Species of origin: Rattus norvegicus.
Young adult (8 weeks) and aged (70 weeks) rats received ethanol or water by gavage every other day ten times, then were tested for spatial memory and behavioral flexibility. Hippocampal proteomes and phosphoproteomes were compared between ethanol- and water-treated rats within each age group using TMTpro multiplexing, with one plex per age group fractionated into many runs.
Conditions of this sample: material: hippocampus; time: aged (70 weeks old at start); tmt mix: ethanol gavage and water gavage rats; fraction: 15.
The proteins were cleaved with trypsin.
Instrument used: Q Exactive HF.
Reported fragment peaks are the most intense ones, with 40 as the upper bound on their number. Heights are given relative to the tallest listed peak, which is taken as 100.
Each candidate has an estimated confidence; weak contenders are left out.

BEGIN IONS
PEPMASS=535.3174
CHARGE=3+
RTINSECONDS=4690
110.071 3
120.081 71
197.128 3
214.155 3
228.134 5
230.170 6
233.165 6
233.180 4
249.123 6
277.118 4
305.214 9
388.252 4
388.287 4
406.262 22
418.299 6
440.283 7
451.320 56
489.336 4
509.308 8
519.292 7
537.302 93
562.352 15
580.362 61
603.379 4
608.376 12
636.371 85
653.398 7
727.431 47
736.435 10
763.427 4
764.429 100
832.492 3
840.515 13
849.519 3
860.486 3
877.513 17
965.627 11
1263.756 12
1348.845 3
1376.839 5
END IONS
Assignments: {"y1 +K(+304.21)": 451.320, "y2 +E": 580.362, "y3 +F": 727.431, "y4 +L": 840.515, "b1 +(+304.21)-T": 406.262, "b2 +M": 537.302, "b3 +V": 636.371, "b4 +Q": 764.429, "b5 +L": 877.513, "y2-H2O": 562.352, "b2-H2O": 519.292, "b5-NH3": 860.486, "a2": 509.308, "a3": 608.376, "a4": 736.435, "a5": 849.519, "internal VQ": 228.134, "internal FE-CO": 249.123, "internal FE": 277.118, "imm(F)": 120.081, "cleaved tag": 305.214}
Putative IDs:
* (+304.21)-TMVQLFEK(+304.21), 99%
Modified residues: a TMTpro tag on the N-terminus and a TMTpro tag on K8 | Chemical formula: C61[13C]14H124N12[15N]4O19S | Calculated monoisotopic mass: 1602.9300 Da | Protein match: Signal recognition particle receptor subunit alpha (Srpra, Q3KRC3) | Measured neutral mass: 1602.930 Da | Stretches of unproven order: none